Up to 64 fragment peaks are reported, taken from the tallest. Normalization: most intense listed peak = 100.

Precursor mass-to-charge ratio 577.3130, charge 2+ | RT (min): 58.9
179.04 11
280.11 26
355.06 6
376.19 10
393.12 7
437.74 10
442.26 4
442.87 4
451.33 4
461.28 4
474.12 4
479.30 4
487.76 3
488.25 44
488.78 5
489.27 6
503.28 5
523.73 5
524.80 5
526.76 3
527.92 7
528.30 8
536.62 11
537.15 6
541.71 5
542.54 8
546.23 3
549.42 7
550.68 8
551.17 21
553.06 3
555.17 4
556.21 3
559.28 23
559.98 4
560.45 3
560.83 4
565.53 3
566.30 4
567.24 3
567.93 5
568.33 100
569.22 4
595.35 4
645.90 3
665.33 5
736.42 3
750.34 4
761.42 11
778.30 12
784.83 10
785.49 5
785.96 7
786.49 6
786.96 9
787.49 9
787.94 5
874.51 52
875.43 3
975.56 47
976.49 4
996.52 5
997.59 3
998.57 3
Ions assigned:
179.04 → y1
280.11 → y2
393.12 → y3
665.33 → y6
778.30 → y7
376.19 → b1
761.42 → b5
874.51 → b6
975.56 → b7
503.28 → y4-H2O
528.30 → b3-H2O
461.28 → a2
568.33 → parent-H2O²⁺
875.43 → b6 iso1
976.49 → b7 iso1
Best match: (+304.21)-AIGSQLTC(+57.02) (prob. 0.98)
PTMs: a TMTpro tag on the N-terminus and carbamidomethylation on C8 | Elemental formula: C42[13C]7H85N11[15N]2O16S | Mass error: -1.6 ppm | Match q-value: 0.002 | Species: Streptomyces formicae | Residues the ladder does not order: G3-Q5

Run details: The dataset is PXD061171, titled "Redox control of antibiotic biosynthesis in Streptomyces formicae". Biological source: Streptomyces formicae. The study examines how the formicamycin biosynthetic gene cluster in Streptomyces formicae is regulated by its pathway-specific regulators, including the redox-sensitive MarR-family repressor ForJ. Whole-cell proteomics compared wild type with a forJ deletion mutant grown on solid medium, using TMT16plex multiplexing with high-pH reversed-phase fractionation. Conditions of this sample: material: whole-cell biomass; medium: SFM agar; time: 5 days growth. Protease for the digest: trypsin. Instrument and fragmentation method: Orbitrap Eclipse, CID. Fragment tolerance: 0.5 m/z.